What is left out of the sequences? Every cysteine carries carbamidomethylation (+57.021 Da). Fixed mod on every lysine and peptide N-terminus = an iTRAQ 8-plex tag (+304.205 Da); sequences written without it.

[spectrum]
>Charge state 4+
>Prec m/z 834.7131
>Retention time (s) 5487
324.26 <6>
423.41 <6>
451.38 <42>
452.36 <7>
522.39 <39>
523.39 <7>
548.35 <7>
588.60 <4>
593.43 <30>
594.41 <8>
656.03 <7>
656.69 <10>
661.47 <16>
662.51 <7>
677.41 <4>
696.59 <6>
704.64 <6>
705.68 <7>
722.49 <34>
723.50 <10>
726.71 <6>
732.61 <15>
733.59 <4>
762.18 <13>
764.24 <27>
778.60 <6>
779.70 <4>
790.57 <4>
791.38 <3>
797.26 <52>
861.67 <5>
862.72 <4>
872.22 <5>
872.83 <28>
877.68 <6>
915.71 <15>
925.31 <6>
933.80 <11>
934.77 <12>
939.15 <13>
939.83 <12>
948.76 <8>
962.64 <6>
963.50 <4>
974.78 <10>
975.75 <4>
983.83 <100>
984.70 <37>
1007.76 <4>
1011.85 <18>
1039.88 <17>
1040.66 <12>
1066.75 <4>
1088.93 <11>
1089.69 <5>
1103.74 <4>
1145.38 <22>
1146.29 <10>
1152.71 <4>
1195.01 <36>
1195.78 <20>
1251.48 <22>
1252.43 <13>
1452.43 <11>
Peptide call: AVM(ox)DHVSDSFLETNVPLLVLIEAAK - 99%
Formula: C136[13C]14H247N35[15N]2O45S
Matched intensity: 45%
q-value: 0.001
Source protein: Catenin alpha-1 (Ctnna1, Q5U302)
Observed mass: 3334.823 Da
Residues the ladder does not order: A1-D8, S9-L11, E12-N14, P16-L17
Ion assignments:
ion	m/z
y1+	451.38
y2+	522.39
y3+	593.43
y4+	722.49
y6+	948.76
b8++	588.60
b11++	762.18
b14++	933.80
b15++	983.83
b17++	1088.93
b18++	1145.38
b19++	1195.01
b20++	1251.48
b15-H2O++	974.78
y1+ M+1	452.36
y2+ M+1	523.39
y4+ M+1	723.50

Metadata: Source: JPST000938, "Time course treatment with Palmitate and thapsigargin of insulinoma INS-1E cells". The biological material was derived from Rattus rattus. Rat INS-1E insulinoma cells were treated with palmitate or thapsigargin over a time course (0, 4, 16, 24 h) in biological duplicate, each set labelled with iTRAQ 8-plex. The study maps the beta-cell proteome response to lipotoxicity and ER stress. Sample details: material: INS-1E insulinoma cells; strain: INS-1E. Protein cleavage by trypsin. Instrument = LTQ Orbitrap Velos; fragmentation = CID. The fragment scans are low resolution (about ±0.5 m/z).